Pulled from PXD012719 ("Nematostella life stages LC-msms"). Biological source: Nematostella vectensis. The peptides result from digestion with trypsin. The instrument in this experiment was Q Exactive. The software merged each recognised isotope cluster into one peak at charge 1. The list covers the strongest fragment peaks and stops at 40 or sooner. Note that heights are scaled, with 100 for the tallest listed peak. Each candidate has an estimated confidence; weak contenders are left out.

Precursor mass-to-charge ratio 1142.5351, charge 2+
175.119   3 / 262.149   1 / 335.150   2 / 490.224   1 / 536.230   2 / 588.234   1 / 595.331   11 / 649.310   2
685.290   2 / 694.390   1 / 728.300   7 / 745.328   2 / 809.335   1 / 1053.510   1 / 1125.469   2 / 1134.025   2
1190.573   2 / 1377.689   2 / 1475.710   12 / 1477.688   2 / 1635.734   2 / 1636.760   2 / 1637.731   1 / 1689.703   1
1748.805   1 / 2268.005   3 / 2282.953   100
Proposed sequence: KYEDIC(cam)PSTHNMNVPHVSR
Confidence: near certain, 99%
Alternatives: none in contention
Modifications: carbamidomethylation on C6; Monoisotopic mass: 2283.0525 Da; Backbone bonds with an ion: 9 of 18; Protein's organism: Nematostella vectensis; Order taken from the database: K1-D4, P7-T9, N11-N13, P15-V17
Assigned peaks: 175.119 = y(1), 262.149 = y(2), 595.331 = y(5), 694.390 = y(6), 1053.510 = y(9), 1190.573 = y(10), 1475.710 = y(13), 1635.734 = y(14), 1748.805 = y(15), 536.230 = b(4), 649.310 = b(5), 809.335 = b(6), 1689.703 = b(14), 1134.025 = precursor-NH3(2+)